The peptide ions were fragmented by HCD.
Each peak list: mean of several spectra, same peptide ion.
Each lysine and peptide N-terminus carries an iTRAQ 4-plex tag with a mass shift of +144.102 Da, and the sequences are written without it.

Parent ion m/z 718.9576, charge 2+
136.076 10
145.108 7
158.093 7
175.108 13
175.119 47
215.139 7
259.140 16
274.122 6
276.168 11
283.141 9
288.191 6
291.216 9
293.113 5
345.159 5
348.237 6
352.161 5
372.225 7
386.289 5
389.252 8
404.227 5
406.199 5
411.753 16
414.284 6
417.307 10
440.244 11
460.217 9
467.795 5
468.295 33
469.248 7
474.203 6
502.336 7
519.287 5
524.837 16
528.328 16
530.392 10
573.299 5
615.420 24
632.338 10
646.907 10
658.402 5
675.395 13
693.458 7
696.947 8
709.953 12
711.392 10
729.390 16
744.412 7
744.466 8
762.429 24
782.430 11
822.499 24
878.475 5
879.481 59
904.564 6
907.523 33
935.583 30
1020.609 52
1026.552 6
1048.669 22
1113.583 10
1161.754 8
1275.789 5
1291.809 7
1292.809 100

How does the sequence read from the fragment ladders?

The 2+ precursor ion, m/z 718.9576, has neutral mass 1435.901 Da.

y ions read from the C-terminal end; the starting point is water plus a proton (19.018):
y1 175.119: +156.101 = R
y2 276.168: +101.049 = T
y3 389.252: +113.084 = L/I
y4 502.336: +113.084 = L/I
y5 615.420: +113.084 = L/I
y6 744.466: +129.046 = E
y7 907.523: +163.057 = Y
y8 1020.609: +113.086 = L/I
Remainder from the last y ion to MH+: 416.30 = K(+144.10) with the terminal +144.10

Starting from a proton (1.007), the b series reads from the N-terminus:
b1 417.307: +416.300 = K(+144.10) with the terminal +144.10
b2 530.392: +113.085 = L/I
b3 693.458: +163.066 = Y
b4 822.499: +129.041 = E
b5 935.583: +113.084 = L/I
b6 1048.669: +113.086 = L/I
b7 1161.754: +113.085 = L/I
The gap from the last b ion to the whole peptide (MH+, less water) is 257.14, which corresponds to a gap consistent with R + T

The spectrum is assigned to KLYELIITR, calculated mass 1435.901 Da. The mass differences alone cannot distinguish L from I.

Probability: 99%
Peaks accounted for: [(175.119, "y1"), (276.168, "y2"), (389.252, "y3"), (502.336, "y4"), (615.420, "y5"), (744.466, "y6"), (907.523, "y7"), (1020.609, "y8"), (417.307, "b1"), (530.392, "b2"), (693.458, "b3"), (822.499, "b4"), (411.753, "b4 2+"), (935.583, "b5"), (468.295, "b5 2+"), (1048.669, "b6"), (524.837, "b6 2+"), (1161.754, "b7"), (158.093, "y1-NH3"), (259.140, "y2-NH3"), (372.225, "y3-NH3"), (709.953, "precursor-H2O 2+"), (215.139, "int(IT)"), (293.113, "int(YE)"), (406.199, "int(LYE)"), (519.287, "int(LYEL)"), (136.076, "imm(Y)"), (145.108, "tag ion")]